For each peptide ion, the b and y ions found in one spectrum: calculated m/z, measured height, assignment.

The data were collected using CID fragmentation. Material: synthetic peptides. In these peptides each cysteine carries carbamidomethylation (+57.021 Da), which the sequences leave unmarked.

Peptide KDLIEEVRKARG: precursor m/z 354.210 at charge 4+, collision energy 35
116.574	1	y2^2
122.568	1	b2^2
152.092	1	y3^2
179.110	1	b3^2
196.463	1	y5^3
229.486	78	y6^3
232.140	2	y2
235.652	4	b4^2
244.129	31	b2
272.500	1	y7^3
294.190	1	y5^2
300.174	6	b5^2
303.178	12	y3
328.522	1	b8^3
357.213	161	b3
371.221	5	b9^3
390.903	24	y10^3
394.900	1	b10^3
414.229	2	b7^2
431.272	5	y4
470.297	85	b4
472.767	999	y8^2
492.280	4	b8^2
529.309	44	y9^2
556.327	1	b9^2
585.851	1	y10^2
587.374	1	y5
591.846	1	b10^2
599.340	21	b5
643.365	1	y11^2
669.896	1	b11^2
728.383	4	b6
815.485	1	y7
827.451	1	b7

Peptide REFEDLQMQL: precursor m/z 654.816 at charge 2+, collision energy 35
260.160	196	y2
286.151	6	b2
339.148	38	b5^2
391.201	135	y3
433.219	23	b3
459.719	98	b7^2
519.260	106	y4
525.240	364	b8^2
562.262	117	b4
589.269	999	b9^2
632.344	280	y5
677.289	67	b5
747.371	34	y6
790.373	246	b6
876.413	13	y7
918.432	615	b7
1023.482	11	y8
1049.472	307	b8
1152.524	1	y9
1177.531	28	b9

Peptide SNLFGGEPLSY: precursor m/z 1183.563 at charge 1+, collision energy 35
382.197	13	y3
462.235	23	b4
479.250	939	y4
519.256	12	b5
576.278	20	b6
608.293	62	y5
665.314	41	y6
705.320	622	b7
722.336	261	y7
802.373	35	b8
869.404	347	y8
915.457	628	b9
982.488	202	y9
1002.489	999	b10
1096.531	6	y10

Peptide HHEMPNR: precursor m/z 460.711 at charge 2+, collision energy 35
175.119	107	y1
259.131	10	y4^2
268.108	6	b4^2
275.125	329	b2
289.162	252	y2
323.652	59	y5^2
386.215	371	y3
392.182	14	y6^2
404.168	254	b3
517.255	710	y4
535.208	3	b4
632.261	44	b5
646.298	999	y5
746.304	19	b6

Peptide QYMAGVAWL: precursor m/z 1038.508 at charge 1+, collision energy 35
389.218	17	y3
423.170	18	b3
488.287	23	y4
494.207	23	b4
545.308	32	y5
551.228	29	b5
616.345	156	y6
650.297	303	b6
721.334	375	b7
747.386	77	y7
907.413	999	b8
910.449	10	y8

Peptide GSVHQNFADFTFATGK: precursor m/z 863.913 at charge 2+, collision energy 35
305.182	105	y3
376.219	92	y4
381.188	149	b4
421.201	11	b8^2
443.719	5	y8^2
478.715	5	b9^2
479.237	9	y9^2
509.247	185	b5
523.287	115	y5
552.249	8	b10^2
602.773	4	b11^2
623.290	102	b6
624.335	193	y6
673.822	23	y12^2
676.307	24	b12^2
711.826	18	b13^2
742.352	999	y13^2
762.349	35	b14^2
770.358	218	b7
771.404	524	y7
790.860	17	b15^2
791.886	128	y14^2
835.402	48	y15^2
841.395	211	b8
886.430	227	y8
956.422	364	b9
957.468	447	y9
1103.490	162	b10
1104.536	332	y10
1204.538	115	b11
1218.579	725	y11
1346.638	408	y12
1351.607	134	b12
1422.644	205	b13
1483.696	55	y13
1523.691	111	b14
1580.713	35	b15
1582.765	1	y14

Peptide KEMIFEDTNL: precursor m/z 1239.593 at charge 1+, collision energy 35
347.193	1	y3
389.185	15	b3
462.219	4	y4
502.269	110	b4
591.262	11	y5
649.338	232	b5
738.330	114	y6
778.380	428	b6
851.415	79	y7
893.407	999	b7
982.455	48	y8
994.455	535	b8
1108.498	801	b9
1111.498	45	y9

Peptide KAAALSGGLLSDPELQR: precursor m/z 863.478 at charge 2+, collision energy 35
271.176	6	b3
303.178	6	y2
342.214	12	b4
385.232	1	b9^2
416.262	56	y3
455.298	51	b5
479.254	3	y8^2
485.290	2	b11^2
535.796	1	y9^2
542.330	31	b6
542.803	31	b12^2
545.304	5	y4
564.306	4	y10^2
591.330	1	b13^2
592.817	2	y11^2
599.351	20	b7
636.333	2	y12^2
642.357	999	y5
655.851	4	b14^2
656.373	20	b8
692.875	2	y13^2
712.393	2	b15^2
728.394	2	y14^2
757.384	66	y6
769.457	93	b9
844.416	151	y7
882.541	117	b10
957.500	151	y8
969.573	57	b11
1070.584	41	y9
1084.600	654	b12
1127.605	72	y10
1181.652	2	b13
1184.627	147	y11
1271.659	216	y12
1310.695	25	b14
1384.743	58	y13
1423.779	12	b15
1455.780	25	y14
1526.817	18	y15
1551.838	17	b16
1597.854	15	y16

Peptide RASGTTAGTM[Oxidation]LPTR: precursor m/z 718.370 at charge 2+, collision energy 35
228.146	116	b2
276.167	123	y2
315.178	18	b3
323.169	35	b7^2
372.199	141	b4
373.219	298	y3
396.208	80	y7^2
402.204	138	b9^2
473.247	155	b5
482.250	157	y9^2
486.303	262	y4
532.264	195	b11^2
532.774	195	y10^2
561.285	96	y11^2
574.294	220	b6
604.801	398	y12^2
631.314	182	b13^2
633.339	159	y5
640.319	490	y13^2
645.331	427	b7
702.353	827	b8
734.387	82	y6
791.408	276	y7
803.401	149	b9
862.445	182	y8
950.436	382	b10
963.493	264	y9
1063.520	999	b11
1064.541	333	y10
1121.562	103	y11
1160.573	90	b12
1208.594	123	y12
1261.620	336	b13
1279.631	376	y13

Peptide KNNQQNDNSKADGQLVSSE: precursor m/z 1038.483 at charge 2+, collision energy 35
322.124	22	y3
357.188	25	b3
421.193	29	y4
485.247	104	b4
517.262	9	y10^2
522.229	7	b9^2
534.277	71	y5
586.276	7	b10^2
613.305	118	b5
621.795	17	b11^2
662.336	29	y6
675.313	19	y13^2
679.308	80	b12^2
707.819	34	b13^2
719.357	205	y7
727.348	112	b6
732.334	8	y14^2
771.848	98	b14^2
796.363	54	y15^2
828.390	230	b15^2
834.384	65	y8
842.375	634	b7
860.393	145	y16^2
877.924	858	b16^2
905.421	127	y9
917.414	25	y17^2
921.440	180	b17^2
956.418	345	b8
964.956	252	b18^2
974.436	148	y18^2
1043.450	103	b9
1120.548	133	y11
1171.545	362	b10
1234.591	450	y12
1242.582	202	b11
1349.618	99	y13
1357.609	999	b12
1414.631	72	b13
1463.661	137	y14
1542.689	144	b14
1591.719	41	y15
1655.773	31	b15
1719.778	14	y16
1754.842	10	b16
1833.821	52	y17
1841.874	1	b17
1947.864	12	y18

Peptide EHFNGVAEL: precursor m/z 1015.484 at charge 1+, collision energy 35
414.177	48	b3
431.250	9	y4
488.271	5	y5
528.220	89	b4
585.242	55	b5
602.314	120	y6
684.310	824	b6
749.383	221	y7
755.347	416	b7
884.390	999	b8
886.442	78	y8

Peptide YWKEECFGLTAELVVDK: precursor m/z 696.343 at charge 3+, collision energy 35
262.140	180	y2
287.184	6	y5^2
304.147	14	b4^2
350.150	197	b2
361.208	235	y3
387.224	65	y7^2
437.748	115	y8^2
448.684	90	b6^2
460.277	427	y4
478.245	182	b3
494.290	86	y9^2
522.218	212	b7^2
550.729	203	b8^2
573.361	296	y5
596.335	256	y11^2
607.271	901	b9^2
607.287	901	b4
657.795	738	b10^2
676.350	187	y12^2
702.403	267	y6
736.330	200	b5
740.871	94	y13^2
757.835	112	b12^2
773.440	729	y7
805.393	79	y14^2
814.377	289	b13^2
863.911	434	b14^2
869.440	526	y15^2
874.488	999	y8
896.361	174	b6
962.480	125	y16^2
970.959	142	b16^2
987.572	169	y9
1043.429	92	b7
1044.594	257	y10
1100.451	93	b8
1191.662	49	y11
1213.535	102	b9
1314.582	11	b10
1480.735	3	y13
1627.746	2	b13

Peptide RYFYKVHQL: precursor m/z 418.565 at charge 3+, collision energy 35
132.102	33	y1
199.113	2	y3^2
234.124	2	b3^2
260.160	61	y2
312.695	34	y5^2
320.172	25	b2
379.703	29	b5^2
394.227	22	y6^2
397.219	119	y3
429.237	16	b6^2
467.240	128	b3
496.288	117	y4
497.767	999	b7^2
549.293	9	y8^2
561.796	243	b8^2
624.383	42	y5
630.303	165	b4
758.398	19	b5
787.446	4	y6
857.467	7	b6
934.515	1	y7
994.526	2	b7

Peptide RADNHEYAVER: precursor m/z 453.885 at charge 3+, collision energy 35
172.090	1	b3^2
175.119	74	y1
202.119	3	y3^2
228.146	14	b2
229.111	5	b4^2
237.637	7	y4^2
297.641	435	b5^2
304.162	141	y2
319.169	14	y5^2
343.172	596	b3
362.162	915	b6^2
383.690	18	y6^2
403.230	148	y3
443.694	182	b7^2
452.220	1	y7^2
457.215	118	b4
474.267	440	y4
479.212	155	b8^2
509.241	534	y8^2
528.747	55	b9^2
593.268	83	b10^2
594.274	354	b5
602.273	21	y10^2
637.330	999	y5
723.317	33	b6
766.373	322	y6
886.380	2	b7
903.432	2	y7
957.417	2	b8
1017.475	1	y8
1056.486	1	b9
1132.502	1	y9